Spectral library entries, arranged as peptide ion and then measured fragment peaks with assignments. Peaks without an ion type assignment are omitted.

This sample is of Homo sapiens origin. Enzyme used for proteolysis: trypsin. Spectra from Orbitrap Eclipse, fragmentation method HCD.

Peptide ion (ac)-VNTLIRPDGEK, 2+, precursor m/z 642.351
129.102,497 (y1-H2O)
130.086,367 (y1-NH3)
147.113,590 (y1)
216.096,64 (int. NT)
238.118,227 (b2-H2O)
256.129,571 (b2)
333.175,436 (y3)
339.167,295 (b3-H2O)
357.176,347 (b3)
452.247,130 (b4-H2O)
470.256,77 (b4)
482.271,69 (int. IRPD)
514.788,110 (y9++)
527.244,120 (y5-H2O)
545.256,271 (y5)
562.797,63 (y10-H2O++)
571.805,129 (y10++)
633.347,703 (prec-H2O++)
633.846,748 (prec-H2O++ isotope)
683.339,68 (y6-H2O)
701.356,420 (y6)
739.436,144 (b6)
796.429,77 (y7-H2O)
797.416,72 (y7-NH3)
814.440,724 (y7)
910.506,72 (y8-NH3)
927.526,552 (y8)
934.493,78 (b8-NH3)
951.521,450 (b8)
1028.569,1000 (y9)
1124.594,76 (y10-H2O)
1125.576,112 (y10-NH3)
1137.592,410 (b10)
1142.615,591 (y10)
Probability correct: 85%